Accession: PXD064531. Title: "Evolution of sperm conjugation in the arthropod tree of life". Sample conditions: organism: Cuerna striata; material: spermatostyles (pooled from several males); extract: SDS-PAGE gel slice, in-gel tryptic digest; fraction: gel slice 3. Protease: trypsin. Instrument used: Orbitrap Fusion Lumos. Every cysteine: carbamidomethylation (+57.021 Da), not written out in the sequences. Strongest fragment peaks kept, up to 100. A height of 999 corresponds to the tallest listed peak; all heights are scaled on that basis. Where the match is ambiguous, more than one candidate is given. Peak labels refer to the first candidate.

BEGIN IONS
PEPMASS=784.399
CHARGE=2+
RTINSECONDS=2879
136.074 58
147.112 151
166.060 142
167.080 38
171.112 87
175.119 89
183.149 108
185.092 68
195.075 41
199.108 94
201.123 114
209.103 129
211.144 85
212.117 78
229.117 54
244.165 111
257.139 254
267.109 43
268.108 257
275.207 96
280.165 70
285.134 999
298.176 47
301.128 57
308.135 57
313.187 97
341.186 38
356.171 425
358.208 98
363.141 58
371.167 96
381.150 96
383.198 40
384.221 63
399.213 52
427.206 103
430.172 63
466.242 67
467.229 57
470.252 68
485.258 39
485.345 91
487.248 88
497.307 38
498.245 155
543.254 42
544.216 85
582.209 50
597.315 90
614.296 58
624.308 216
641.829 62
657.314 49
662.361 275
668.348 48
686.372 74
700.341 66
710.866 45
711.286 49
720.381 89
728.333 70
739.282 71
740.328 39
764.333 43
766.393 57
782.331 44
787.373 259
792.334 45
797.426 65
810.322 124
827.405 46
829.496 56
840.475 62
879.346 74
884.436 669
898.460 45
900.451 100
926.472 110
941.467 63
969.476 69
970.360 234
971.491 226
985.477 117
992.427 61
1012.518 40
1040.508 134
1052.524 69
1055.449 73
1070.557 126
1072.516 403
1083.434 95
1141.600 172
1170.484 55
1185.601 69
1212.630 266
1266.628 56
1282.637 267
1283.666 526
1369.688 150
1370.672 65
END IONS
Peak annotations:
147.11 → y1 +K
244.17 → y2 +P
358.21 → y3 +N
487.25 → y4 +E
624.31 → y5 +H
787.37 → y6 +Y
900.45 → y7 +I
971.49 → y8 +A
1070.56 → y9 +V
1141.60 → y10 +A
1212.63 → y11 +A
1283.67 → y12 +A
710.87 → y13++ +H
285.13 → b2 +FH
356.17 → b3 +A
427.21 → b4 +A
498.25 → b5 +A
597.32 → b6 +V
668.35 → b7 +A
341.19 → y3-NH3
1266.63 → y12-NH3
926.47 → b9-H2O
257.14 → a2
399.21 → a4
470.25 → a5
171.11 → int. AV
209.10 → int. HA
267.11 → int. HE
301.13 → int. YH
313.19 → int. AAAV
363.14 → int. HEN-H2O
381.15 → int. HEN
430.17 → int. YHE
543.25 → int. IYHE
544.22 → int. YHEN
136.07 → Imm-Y
Call: FHAAAVAIYHENPK
ID confidence: 90%
Molecular formula: C73H106N20O19 | Monoisotopic mass: 1566.7943 Da | Matched intensity: 48% | Bonds covered: 13 of 13 | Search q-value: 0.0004 | Measured neutral mass: 1566.783 Da | Order taken from the database: none